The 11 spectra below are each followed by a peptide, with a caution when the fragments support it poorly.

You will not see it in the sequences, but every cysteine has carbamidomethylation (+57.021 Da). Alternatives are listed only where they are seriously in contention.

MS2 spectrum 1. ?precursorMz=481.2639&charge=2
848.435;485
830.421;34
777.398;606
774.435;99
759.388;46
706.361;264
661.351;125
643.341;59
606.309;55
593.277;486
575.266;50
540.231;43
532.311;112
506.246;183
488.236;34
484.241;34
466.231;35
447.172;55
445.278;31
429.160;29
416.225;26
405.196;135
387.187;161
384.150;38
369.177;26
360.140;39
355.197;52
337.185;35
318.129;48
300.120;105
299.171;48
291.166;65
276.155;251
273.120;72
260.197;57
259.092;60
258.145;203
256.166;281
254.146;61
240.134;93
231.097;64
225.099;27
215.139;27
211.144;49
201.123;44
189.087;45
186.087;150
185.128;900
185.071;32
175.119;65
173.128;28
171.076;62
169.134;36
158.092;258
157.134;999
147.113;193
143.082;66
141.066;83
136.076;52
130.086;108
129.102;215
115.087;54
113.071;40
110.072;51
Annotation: {"y1 +K": 147.113, "y2 +E": 276.155, "y3 +E": 405.196, "y4 +T": 506.246, "y5 +S": 593.277, "y6 +L": 706.361, "y7 +A": 777.398, "y8 +A": 848.435, "b2 +IA": 185.128, "b3 +A": 256.166, "y1-H2O": 129.102, "y1-NH3": 130.086, "y2-H2O": 258.145, "y3-H2O": 387.187, "y4-H2O": 488.236, "y5-H2O": 575.266, "y7-H2O": 759.388, "y8-H2O": 830.421, "a2": 157.134, "int. AA-CO": 115.087, "int. AA": 143.082, "int. ST-H2O": 171.076, "int. LS-CO": 173.128, "int. ST": 189.087, "int. LS": 201.123, "int. TE": 231.097, "int. EE": 259.092, "int. STE-H2O": 300.120, "int. STE": 318.129, "int. TEE": 360.140, "int. STEE": 447.172}
Call: IAALSTEEK
Certainty: near certain
Share of listed intensity explained: 75%
Cleavages seen: 8 of 8

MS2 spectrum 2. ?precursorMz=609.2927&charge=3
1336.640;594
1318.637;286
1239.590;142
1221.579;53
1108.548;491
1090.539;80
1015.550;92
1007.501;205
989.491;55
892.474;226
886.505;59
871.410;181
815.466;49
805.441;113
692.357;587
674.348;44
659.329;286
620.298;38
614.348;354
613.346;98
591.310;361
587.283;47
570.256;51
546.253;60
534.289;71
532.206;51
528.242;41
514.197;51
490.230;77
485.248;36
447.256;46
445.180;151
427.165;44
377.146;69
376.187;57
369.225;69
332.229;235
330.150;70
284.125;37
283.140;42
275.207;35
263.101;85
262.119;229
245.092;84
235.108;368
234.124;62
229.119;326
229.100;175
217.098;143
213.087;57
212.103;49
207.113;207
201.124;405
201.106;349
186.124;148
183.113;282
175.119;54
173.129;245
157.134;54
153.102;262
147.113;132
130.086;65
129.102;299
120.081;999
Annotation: {"y1 +K": 147.113, "y2 +K": 275.207, "y3 +G": 332.229, "y4 +D": 447.256, "y5 +S": 534.289, "y6 +G": 591.310, "y7 +T": 692.357, "y8 +L": 805.441, "y9 +S": 892.474, "y10 +D": 1007.501, "y11 +T": 1108.548, "y12 +M": 1239.590, "y12^2+": 620.298, "y13 +P": 1336.640, "b2 +LD": 229.119, "b3 +F": 376.187, "b4 +N": 490.230, "b5 +P": 587.283, "y1-H2O": 129.102, "y1-NH3": 130.086, "y7-H2O": 674.348, "y10-H2O": 989.491, "y11-H2O": 1090.539, "y12-H2O": 1221.579, "y13-H2O": 1318.637, "b5-NH3": 570.256, "a2": 201.124, "int. GK": 186.124, "int. PM-CO": 201.106, "int. NP": 212.103, "int. PM": 229.100, "int. FN-CO": 234.124, "int. DF-CO": 235.108, "int. FN": 262.119, "int. DF": 263.101, "int. PMT": 330.150, "int. DFN": 377.146, "int. PMTDS": 532.206, "imm. F": 120.081}
Call: LDFNPMTDSLTGSDGKK
Certainty: near certain
Share of listed intensity explained: 72%
Cleavages seen: 15 of 16

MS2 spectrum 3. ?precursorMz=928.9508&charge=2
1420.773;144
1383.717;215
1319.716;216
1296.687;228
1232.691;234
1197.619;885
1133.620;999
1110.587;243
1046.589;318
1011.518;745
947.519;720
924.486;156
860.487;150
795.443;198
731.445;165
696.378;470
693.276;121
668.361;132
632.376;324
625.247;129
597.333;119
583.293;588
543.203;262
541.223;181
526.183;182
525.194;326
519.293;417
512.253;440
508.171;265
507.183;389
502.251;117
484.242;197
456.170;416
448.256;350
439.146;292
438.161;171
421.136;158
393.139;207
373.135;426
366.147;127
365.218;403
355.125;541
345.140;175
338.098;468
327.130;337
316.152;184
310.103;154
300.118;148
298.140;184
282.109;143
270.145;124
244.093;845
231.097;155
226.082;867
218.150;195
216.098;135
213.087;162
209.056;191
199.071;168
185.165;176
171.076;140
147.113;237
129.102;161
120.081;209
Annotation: {"y1 +K": 147.113, "y2 +A": 218.150, "y3 +F": 365.218, "y4 +M[Oxidation]": 512.253, "y5 +A": 583.293, "y6 +L": 696.378, "y7 +V": 795.443, "y8 +E": 924.486, "y9 +S": 1011.518, "y10 +V": 1110.587, "y11 +S": 1197.619, "y12 +V": 1296.687, "y13 +S": 1383.717, "b2 +EN": 244.093, "b3 +E": 373.135, "y1-H2O": 129.102, "y4-CH4SO": 448.256, "y5-CH4SO": 519.293, "y6-CH4SO": 632.376, "y7-CH4SO": 731.445, "y8-CH4SO": 860.487, "y9-CH4SO": 947.519, "y10-CH4SO": 1046.589, "y11-CH4SO": 1133.620, "y12-CH4SO": 1232.691, "y13-CH4SO": 1319.716, "y14-CH4SO": 1420.773, "b2-H2O": 226.082, "b3-H2O": 355.125, "b4-H2O": 456.170, "b5-H2O": 543.203, "a2": 216.098, "a3": 345.140, "int. ET-H2O": 213.087, "int. ET": 231.097, "int. VSE-H2O": 298.140, "int. VSE": 316.152, "int. AM[Oxidation]F": 366.147, "imm. F": 120.081}
Call: ENETSVSVSEVLAM[Oxidation]FAK
Certainty: near certain
Share of listed intensity explained: 73%
Cleavages seen: 15 of 16

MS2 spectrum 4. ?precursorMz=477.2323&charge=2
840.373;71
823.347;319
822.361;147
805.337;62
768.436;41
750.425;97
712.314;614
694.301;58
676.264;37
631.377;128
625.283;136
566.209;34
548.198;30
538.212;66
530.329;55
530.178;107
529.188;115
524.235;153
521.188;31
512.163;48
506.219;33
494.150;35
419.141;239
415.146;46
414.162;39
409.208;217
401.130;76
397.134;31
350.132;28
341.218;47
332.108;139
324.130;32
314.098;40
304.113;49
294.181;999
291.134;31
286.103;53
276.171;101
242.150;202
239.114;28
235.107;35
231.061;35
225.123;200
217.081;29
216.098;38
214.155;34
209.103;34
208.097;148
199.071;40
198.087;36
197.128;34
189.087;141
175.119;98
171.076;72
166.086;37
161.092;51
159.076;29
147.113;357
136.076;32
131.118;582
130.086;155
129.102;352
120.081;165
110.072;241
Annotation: {"y1 +K": 147.113, "y2 +F": 294.181, "y3 +D": 409.208, "y4 +D": 524.235, "y5 +T": 625.283, "y6 +S": 712.314, "y7 +Q": 840.373, "b2 +IQ": 242.150, "y1-H2O": 129.102, "y1-NH3": 130.086, "y2-H2O": 276.171, "y4-H2O": 506.219, "y6-H2O": 694.301, "y7-H2O": 822.361, "y7-NH3": 823.347, "b2-NH3": 225.123, "a2": 214.155, "int. ST-CO": 161.092, "int. ST-H2O": 171.076, "int. ST": 189.087, "int. QS-H2O": 198.087, "int. TD-H2O": 199.071, "int. QS": 216.098, "int. TD": 217.081, "int. DD": 231.061, "int. STD-H2O": 286.103, "int. STD": 304.113, "int. TDD-H2O": 314.098, "int. TDD": 332.108, "int. STDD": 419.141, "imm. F": 120.081}
Call: IQSTDDFK
Certainty: near certain
Share of listed intensity explained: 68%
Cleavages seen: 7 of 7

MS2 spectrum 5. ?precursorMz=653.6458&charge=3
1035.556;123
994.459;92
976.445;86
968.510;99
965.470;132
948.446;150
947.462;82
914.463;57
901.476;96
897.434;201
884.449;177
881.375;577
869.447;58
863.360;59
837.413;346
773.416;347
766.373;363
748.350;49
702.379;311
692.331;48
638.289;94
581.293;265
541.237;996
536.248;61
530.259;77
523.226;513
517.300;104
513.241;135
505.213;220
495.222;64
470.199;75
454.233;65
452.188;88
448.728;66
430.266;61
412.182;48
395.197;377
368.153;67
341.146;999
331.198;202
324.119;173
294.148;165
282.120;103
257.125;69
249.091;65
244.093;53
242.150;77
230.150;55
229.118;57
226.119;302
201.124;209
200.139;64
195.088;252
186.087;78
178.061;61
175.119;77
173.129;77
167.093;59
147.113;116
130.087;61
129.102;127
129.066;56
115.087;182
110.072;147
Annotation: {"y1 +K": 147.113, "y2 +M[Oxidation]": 294.148, "y3 +T": 395.197, "y5 +SV": 581.293, "y7 +GQ": 766.373, "y8 +A": 837.413, "y9 +Q": 965.470, "b2 +GH": 195.088, "b3 +S": 282.120, "b5 +ST": 470.199, "b6 +A": 541.237, "b7 +P": 638.289, "b9 +QD": 881.375, "b10 +L": 994.459, "y1-H2O": 129.102, "y1-NH3": 130.087, "y2-CH4SO": 230.150, "y3-CH4SO": 331.198, "y4-CH4SO": 430.266, "y5-CH4SO": 517.300, "y6-NH3": 692.331, "y7-CH4SO": 702.379, "y8-CH4SO": 773.416, "y9-CH4SO": 901.476, "y9-H2O": 947.462, "y9-NH3": 948.446, "b5-H2O": 452.188, "b6-H2O": 523.226, "b9-H2O": 863.360, "b10-H2O": 976.445, "a2": 167.093, "a6": 513.241, "int. AG": 129.066, "int. VT-CO": 173.129, "int. GQ": 186.087, "int. VT": 201.124, "int. PQ": 226.119, "int. DL": 229.118, "int. LQ": 242.150, "int. QD": 244.093, "int. TM[Oxidation]": 249.091, "int. QAG": 257.125, "int. PQD": 341.146, "int. APQD": 412.182, "int. PQDL": 454.233, "imm. H": 110.072}
Call: GHSSTAPQDLQAGQSVTM[Oxidation]K
Certainty: near certain
Share of listed intensity explained: 82%
Cleavages seen: 13 of 18

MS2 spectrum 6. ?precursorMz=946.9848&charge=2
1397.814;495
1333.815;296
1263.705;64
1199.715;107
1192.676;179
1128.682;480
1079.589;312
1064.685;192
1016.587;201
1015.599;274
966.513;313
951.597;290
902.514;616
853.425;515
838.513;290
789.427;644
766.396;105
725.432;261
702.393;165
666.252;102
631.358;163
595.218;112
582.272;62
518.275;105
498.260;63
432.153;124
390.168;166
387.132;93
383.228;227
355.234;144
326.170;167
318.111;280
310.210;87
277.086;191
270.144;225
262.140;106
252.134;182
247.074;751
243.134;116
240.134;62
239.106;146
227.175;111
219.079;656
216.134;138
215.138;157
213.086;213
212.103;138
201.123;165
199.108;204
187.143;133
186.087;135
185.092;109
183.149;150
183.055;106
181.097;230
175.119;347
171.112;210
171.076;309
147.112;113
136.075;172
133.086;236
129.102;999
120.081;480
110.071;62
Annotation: {"y1 +R": 175.119, "y4 +M[Oxidation]M[Oxidation]L": 582.272, "y6 +AI": 766.396, "y7 +S": 853.425, "y8 +L": 966.513, "y9 +L": 1079.589, "y10 +L": 1192.676, "y11 +A": 1263.705, "b2 +DM": 247.074, "b3 +A": 318.111, "b4 +N": 432.153, "y4-CH4SO": 518.275, "y5-CH4SO": 631.358, "y6-CH4SO": 702.393, "y7-CH4SO": 789.427, "y8-CH4SO": 902.514, "y9-CH4SO": 1015.599, "y10-CH4SO": 1128.682, "y11-CH4SO": 1199.715, "y13-CH4SO": 1397.814, "a2": 219.079, "int. PTA-H2O": 252.134, "int. PTA": 270.144, "int. PTAL": 383.228}
Call: DMANPTALLLSAIM[Oxidation]M[Oxidation]LR
Certainty: near certain
Share of listed intensity explained: 49%
Cleavages seen: 11 of 16

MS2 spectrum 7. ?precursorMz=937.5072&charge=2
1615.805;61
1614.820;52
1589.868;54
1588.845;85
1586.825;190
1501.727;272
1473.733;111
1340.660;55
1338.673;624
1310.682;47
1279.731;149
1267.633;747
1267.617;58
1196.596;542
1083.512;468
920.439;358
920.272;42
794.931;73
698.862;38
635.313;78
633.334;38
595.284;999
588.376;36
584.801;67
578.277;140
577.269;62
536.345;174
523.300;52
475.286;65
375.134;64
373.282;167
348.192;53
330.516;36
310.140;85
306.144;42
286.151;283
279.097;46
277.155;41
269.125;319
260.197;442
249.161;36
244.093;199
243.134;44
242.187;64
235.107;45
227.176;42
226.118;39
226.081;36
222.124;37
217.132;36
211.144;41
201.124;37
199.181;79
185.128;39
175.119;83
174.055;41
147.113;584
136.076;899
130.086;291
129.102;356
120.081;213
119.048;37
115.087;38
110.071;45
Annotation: {"y1 +K": 147.113, "y2 +L": 260.197, "y3 +L": 373.282, "y4 +Y": 536.345, "y11": 1279.731, "y14^2+ +PPD": 794.931, "b2 +ER": 286.151, "b5 +PPD": 595.284, "b9": 1083.512, "b10 +L": 1196.596, "b11 +A": 1267.633, "b12 +A": 1338.673, "b13 +Y": 1501.727, "b14 +L": 1614.820, "y1-H2O": 129.102, "y1-NH3": 130.086, "y2-H2O": 242.187, "b2-NH3": 269.125, "b5-H2O": 577.269, "a12": 1310.682, "a13": 1473.733, "a14": 1586.825, "int. LA": 185.128, "int. LL-CO": 199.181, "int. PI": 211.144, "int. LL": 227.176, "int. AY": 235.107, "int. YL-CO": 249.161, "int. YL": 277.155, "int. DY": 279.097, "int. AAY": 306.144, "int. PPD": 310.140, "int. YLA": 348.192, "imm. Y": 136.076}
Call: ERPPDPIDYLAAYLLK
Certainty: near certain
Share of listed intensity explained: 79%
Cleavages seen: 9 of 15

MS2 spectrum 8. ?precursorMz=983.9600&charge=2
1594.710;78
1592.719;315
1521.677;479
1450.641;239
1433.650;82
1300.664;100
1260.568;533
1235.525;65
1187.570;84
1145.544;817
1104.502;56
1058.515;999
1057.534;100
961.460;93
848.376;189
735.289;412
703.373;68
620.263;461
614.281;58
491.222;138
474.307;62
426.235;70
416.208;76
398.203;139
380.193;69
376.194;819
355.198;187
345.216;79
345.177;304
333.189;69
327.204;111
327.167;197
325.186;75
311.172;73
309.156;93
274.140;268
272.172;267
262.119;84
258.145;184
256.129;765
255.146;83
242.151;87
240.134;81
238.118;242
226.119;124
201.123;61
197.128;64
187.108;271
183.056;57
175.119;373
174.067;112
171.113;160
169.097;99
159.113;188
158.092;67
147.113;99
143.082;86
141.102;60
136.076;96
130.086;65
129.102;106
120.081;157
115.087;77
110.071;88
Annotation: {"y1 +R": 175.119, "y9": 1104.502, "y10 +M": 1235.525, "b14": 1592.719, "y1-NH3": 158.092, "imm. F": 120.081}
Call: FLTEAGLMENENDQTVR
Certainty: likely
Lower-ranked matches: TRSSGSTFM[Oxidation]TSSHPNPQK isolated at M+1, long shot

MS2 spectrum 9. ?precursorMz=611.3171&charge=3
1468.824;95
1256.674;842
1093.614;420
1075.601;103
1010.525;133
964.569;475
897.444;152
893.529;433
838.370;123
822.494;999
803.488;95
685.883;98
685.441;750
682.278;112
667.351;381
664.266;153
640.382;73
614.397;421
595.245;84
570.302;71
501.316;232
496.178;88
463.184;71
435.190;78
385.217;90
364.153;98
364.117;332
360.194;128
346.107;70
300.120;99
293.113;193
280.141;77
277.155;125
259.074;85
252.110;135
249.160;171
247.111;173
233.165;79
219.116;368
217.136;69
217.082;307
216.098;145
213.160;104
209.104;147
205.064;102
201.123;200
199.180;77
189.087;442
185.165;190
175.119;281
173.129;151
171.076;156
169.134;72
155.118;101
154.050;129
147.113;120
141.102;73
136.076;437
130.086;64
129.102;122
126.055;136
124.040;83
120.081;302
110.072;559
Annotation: {"y1 +R": 175.119, "y4 +VNL": 501.316, "y5 +I": 614.397, "y6 +A": 685.441, "y7 +H": 822.494, "y8 +A": 893.529, "y9 +A": 964.569, "y10 +E": 1093.614, "y11 +Y": 1256.674, "y13 +VI": 1468.824, "b2 +SE": 217.082, "b3 +M[Oxidation]": 364.117, "b4 +V": 463.184, "y3-NH3": 385.217, "y10-H2O": 1075.601, "b3-CH4SO": 300.120, "b3-H2O": 346.107, "a2": 189.087, "a4": 435.190, "int. VI-CO": 185.165, "int. AH": 209.104, "int. VI": 213.160, "int. M[Oxidation]V-CO": 219.116, "int. M[Oxidation]V": 247.111, "int. IY-CO": 249.160, "int. IY": 277.155, "int. AAH": 280.141, "int. YE": 293.113, "int. M[Oxidation]VI": 360.194, "int. YEA": 364.153, "imm. H": 110.072, "imm. Y": 136.076}
Call: SEM[Oxidation]VIYEAAHAIVNLR
Certainty: near certain
Share of listed intensity explained: 70%
Cleavages seen: 12 of 15

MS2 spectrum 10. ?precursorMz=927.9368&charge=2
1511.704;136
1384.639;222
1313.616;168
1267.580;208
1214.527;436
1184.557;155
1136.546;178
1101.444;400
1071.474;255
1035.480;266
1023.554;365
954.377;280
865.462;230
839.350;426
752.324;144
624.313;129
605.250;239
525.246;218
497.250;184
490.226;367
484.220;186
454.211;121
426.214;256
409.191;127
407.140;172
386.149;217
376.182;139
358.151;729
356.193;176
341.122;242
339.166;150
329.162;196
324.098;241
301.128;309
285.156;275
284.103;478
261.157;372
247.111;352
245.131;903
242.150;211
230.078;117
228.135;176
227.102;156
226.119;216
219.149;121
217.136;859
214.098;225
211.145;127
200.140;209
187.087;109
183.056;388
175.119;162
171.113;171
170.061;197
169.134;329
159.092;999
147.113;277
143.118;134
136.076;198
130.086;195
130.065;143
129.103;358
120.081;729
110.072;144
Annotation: {"y1 +K": 147.113, "y2 +N": 261.157, "y3 +D": 376.182, "y4 +N": 490.226, "y5 +D": 605.250, "y6 +F": 752.324, "y7 +S": 839.350, "y8 +D": 954.377, "y9 +F": 1101.444, "y10 +I": 1214.527, "y11 +V": 1313.616, "y12 +A": 1384.639, "b2 +WN": 301.128, "b3 +G": 358.151, "y1-H2O": 129.103, "y1-NH3": 130.086, "b2-NH3": 284.103, "b3-NH3": 341.122, "b4-NH3": 454.211, "b5-NH3": 525.246, "b6-NH3": 624.313, "int. GL-CO": 143.118, "int. GL": 171.113, "int. DN": 230.078, "int. GLA": 242.150, "int. NGL": 285.156, "int. NGLA": 356.193, "imm. F": 120.081, "imm. W": 159.092}
Call: WNGLAVIFDSFDNDNK
Certainty: near certain
Share of listed intensity explained: 51%
Cleavages seen: 14 of 15

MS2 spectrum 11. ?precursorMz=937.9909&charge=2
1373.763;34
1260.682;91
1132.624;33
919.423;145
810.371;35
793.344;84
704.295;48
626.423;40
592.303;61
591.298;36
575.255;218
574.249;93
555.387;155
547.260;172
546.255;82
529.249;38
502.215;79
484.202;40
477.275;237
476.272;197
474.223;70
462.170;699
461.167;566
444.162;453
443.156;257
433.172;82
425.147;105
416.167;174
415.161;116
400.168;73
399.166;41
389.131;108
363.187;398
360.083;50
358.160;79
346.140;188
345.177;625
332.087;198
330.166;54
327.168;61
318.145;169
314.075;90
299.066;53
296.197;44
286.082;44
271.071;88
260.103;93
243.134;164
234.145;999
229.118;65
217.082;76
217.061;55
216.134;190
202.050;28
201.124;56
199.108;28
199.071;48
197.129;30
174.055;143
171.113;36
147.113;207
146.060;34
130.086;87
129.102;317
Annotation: {"y1 +K": 147.113, "y5": 555.387, "y6 +A": 626.423, "y10": 1132.624, "y12 +GA": 1260.682, "y13 +I": 1373.763, "b2 +DT": 217.082, "b4 +DG": 389.131, "b5 +L": 502.215, "y1-H2O": 129.102, "y1-NH3": 130.086, "b2-H2O": 199.071, "b5-H2O": 484.202, "a5": 474.223}
Call: DTDGLIGATEEFAPVVLK
Certainty: very likely
Share of listed intensity explained: 15%
Cleavages seen: 8 of 17

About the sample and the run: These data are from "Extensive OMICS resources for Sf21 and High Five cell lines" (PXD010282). Species in the dataset: Spodoptera frugiperda and Trichoplusia ni. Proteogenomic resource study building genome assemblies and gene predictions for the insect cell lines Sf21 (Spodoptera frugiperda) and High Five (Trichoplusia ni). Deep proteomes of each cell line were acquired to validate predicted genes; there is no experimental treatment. Digest: trypsin. Charge deconvolution was applied to those fragments whose charge was readable.